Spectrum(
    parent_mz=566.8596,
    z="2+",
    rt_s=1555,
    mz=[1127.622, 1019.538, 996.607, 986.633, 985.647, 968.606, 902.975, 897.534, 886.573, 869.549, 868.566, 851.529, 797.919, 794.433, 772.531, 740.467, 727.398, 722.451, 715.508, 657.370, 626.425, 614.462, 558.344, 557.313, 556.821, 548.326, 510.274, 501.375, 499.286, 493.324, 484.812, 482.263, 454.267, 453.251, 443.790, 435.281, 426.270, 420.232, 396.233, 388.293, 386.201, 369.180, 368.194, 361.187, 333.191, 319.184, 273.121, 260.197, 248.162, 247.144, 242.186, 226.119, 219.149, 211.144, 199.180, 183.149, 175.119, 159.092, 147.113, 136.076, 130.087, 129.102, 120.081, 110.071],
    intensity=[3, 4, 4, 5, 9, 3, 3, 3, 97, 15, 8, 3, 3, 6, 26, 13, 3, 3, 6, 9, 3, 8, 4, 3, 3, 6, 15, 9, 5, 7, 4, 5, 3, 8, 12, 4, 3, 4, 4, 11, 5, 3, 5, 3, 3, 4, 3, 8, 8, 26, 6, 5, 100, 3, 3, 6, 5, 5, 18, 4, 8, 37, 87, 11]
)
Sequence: FVNGTLLKLK
Confidence: 0.99
PTMs: none; Calculated monoisotopic mass: 1131.7016 Da; Precursor mass error: +2.7 ppm; Matched intensity: 73%; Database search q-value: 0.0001; Organism: Akkermansia muciniphila; Neutral mass: 1131.705 Da; Order taken from the database: none
Peak labels: {"a2": 219.15, "y8": 886.57, "immonium F": 120.08, "y1-H2O": 129.10, "y7": 772.53, "b2": 247.14, "y1": 147.11, "y8-NH3": 869.55, "y8^2": 443.79, "y3": 388.29, "y9": 985.65, "y4": 501.38, "y8-H2O": 868.57, "y2": 260.20, "y5": 614.46, "y1-NH3": 130.09, "y9^2": 493.32, "y6": 715.51, "y2-H2O": 242.19, "NGTL internal": 386.20, "parent-NH3^2": 558.34, "y9-NH3^2": 484.81, "y8-NH3^2": 435.28, "b3": 361.19, "NGT internal": 273.12, "a3": 333.19}

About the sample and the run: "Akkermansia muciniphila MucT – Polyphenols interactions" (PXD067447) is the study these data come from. The sample under study is from Akkermansia muciniphila ATCC BAA-835. Proteolysis was carried out with trypsin. MS/MS on Orbitrap Exploris 480, fragmentation by HCD.